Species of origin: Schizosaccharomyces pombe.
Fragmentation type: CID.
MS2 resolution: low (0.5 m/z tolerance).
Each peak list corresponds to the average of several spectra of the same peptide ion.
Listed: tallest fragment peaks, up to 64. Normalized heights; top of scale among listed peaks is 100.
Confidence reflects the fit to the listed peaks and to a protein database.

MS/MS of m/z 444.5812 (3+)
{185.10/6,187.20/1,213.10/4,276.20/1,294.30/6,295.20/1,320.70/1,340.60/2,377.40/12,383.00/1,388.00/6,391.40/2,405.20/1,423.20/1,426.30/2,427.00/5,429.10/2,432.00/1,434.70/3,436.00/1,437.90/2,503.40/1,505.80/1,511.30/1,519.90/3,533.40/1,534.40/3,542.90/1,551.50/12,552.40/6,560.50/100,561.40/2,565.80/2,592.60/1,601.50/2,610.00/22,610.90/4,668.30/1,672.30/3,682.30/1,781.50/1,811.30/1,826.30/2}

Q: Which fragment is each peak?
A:
294.30: y2
551.50: y4
560.50: y9(2+)
213.10: b2
391.40: b7(2+)
519.90: b9(2+)
534.40: y4-NH3
437.90: y7-H2O(2+)

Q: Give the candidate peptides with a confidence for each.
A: Q[Gln->pyro-Glu]TRAGQRTRFK [95%]

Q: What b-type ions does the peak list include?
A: b2, b7 and b9.

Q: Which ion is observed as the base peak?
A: Ion: y9(2+). m/z: 560.50. Corresponds to the last 9 residues (RAGQRTRFK), charge 2+.